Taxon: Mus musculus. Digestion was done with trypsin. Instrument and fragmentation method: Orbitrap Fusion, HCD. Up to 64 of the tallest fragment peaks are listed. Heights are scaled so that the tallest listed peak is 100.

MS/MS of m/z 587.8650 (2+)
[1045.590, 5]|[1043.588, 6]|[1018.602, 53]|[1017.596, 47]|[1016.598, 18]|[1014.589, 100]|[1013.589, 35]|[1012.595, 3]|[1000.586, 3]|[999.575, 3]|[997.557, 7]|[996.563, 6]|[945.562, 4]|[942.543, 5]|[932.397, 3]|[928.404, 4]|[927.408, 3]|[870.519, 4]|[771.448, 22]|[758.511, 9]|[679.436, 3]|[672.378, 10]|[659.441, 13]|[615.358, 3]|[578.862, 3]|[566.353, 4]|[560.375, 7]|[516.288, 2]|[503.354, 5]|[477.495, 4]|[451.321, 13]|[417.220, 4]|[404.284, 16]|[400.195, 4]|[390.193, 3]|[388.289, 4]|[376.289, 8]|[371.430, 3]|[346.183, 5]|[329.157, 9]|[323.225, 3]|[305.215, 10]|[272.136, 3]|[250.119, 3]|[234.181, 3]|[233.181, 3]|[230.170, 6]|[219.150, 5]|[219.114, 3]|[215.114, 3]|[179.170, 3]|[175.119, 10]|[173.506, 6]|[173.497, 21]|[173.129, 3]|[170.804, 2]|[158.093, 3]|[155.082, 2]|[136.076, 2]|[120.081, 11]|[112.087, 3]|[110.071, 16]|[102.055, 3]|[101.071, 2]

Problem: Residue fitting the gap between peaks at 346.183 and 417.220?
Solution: Spacing 71.037 -> alanine (A), residue mass 71.037.

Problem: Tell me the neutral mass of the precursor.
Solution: 1173.715 Da, calculated as (m/z − 1.00728) × 2.

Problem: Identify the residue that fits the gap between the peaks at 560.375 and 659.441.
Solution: The match is valine (V): gap 99.066, residue mass 99.068.

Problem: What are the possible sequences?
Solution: [TMTpro]-VVGVVAGGGR
Est. probability: 99%

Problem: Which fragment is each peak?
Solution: immonium R-NH3 at 112.087, y1-NH3 at 158.093, y1 at 175.119, y2-NH3 at 215.114, y3-NH3 at 272.136, intact tag at 305.215, y4-NH3 at 329.157, y4 at 346.183, a1 at 376.289, y5-NH3 at 400.195, b1 at 404.284, y5 at 417.220, b2 at 503.354, y6 at 516.288, b3 at 560.375, parent-H2O++ at 578.862, y7 at 615.358, b4 at 659.441, y8 at 672.378, b5 at 758.511, y9 at 771.448

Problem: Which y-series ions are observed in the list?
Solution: y1, y4, y5, y6, y7, y8 and y9.

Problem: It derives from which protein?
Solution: Large ribosomal subunit protein uL2 (Rpl8, P62918), residues 165 to 174.

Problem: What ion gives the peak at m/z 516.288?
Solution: It is y6 at m/z 516.288: the last 6 residues (VAGGGR), charge 1+.